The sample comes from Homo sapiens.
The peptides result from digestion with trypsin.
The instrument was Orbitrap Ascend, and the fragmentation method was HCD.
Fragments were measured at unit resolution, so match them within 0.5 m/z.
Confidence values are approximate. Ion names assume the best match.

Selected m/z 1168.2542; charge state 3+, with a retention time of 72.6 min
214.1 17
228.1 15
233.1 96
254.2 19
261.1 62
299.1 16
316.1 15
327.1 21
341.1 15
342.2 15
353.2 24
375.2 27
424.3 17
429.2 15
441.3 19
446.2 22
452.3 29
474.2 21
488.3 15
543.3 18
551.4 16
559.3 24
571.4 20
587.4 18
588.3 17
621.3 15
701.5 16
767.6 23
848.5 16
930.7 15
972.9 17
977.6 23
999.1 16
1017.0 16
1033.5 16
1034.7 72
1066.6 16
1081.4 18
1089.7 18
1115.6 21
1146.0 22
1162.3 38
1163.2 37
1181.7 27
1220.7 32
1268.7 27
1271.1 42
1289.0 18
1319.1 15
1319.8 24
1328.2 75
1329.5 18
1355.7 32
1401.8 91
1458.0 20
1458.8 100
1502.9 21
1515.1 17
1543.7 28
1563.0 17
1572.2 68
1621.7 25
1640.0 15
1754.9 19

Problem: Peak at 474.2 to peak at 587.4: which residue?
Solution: The peaks are 113.2 apart, matching leucine or isoleucine (L/I) with residue mass 113.1.

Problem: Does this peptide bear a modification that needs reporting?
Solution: Yes. To be listed: a heavy SILAC label on K32.

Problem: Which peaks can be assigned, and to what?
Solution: a(2)+ 233.1, y(2)+ 254.2, b(2)+ 261.1, b(3)-H2O+ 342.2, y(3)+ 353.2, y(4)+ 452.3, b(5)+ 474.2, y(5)+ 551.4, a(6)+ 559.3, b(6)+ 587.4, b(7)+ 701.5, y(7)+ 767.6, b(8)+ 848.5, y(26)+++ 972.9, y(9)+ 977.6, y(18)++ 999.1, y(10)+ 1034.7, y(20)-H2O++ 1089.7, p-H2O+++ 1162.3, y(11)+ 1181.7, y(22)++ 1220.7, y(12)+ 1268.7, y(23)++ 1271.1, y(24)++ 1328.2, y(13)+ 1355.7, y(25)++ 1401.8, y(26)++ 1458.8, y(14)+ 1502.9, y(27)++ 1515.1, y(28)++ 1543.7, y(29)++ 1572.2, y(30)++ 1621.7, y(15)+ 1640.0, y(16)+ 1754.9

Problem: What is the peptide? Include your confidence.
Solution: LFVGGLNFNTDEQALEDHFSSFGPISEVVVVK[+8.0142], 99%

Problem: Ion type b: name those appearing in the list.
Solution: b2, b5, b6, b7 and b8.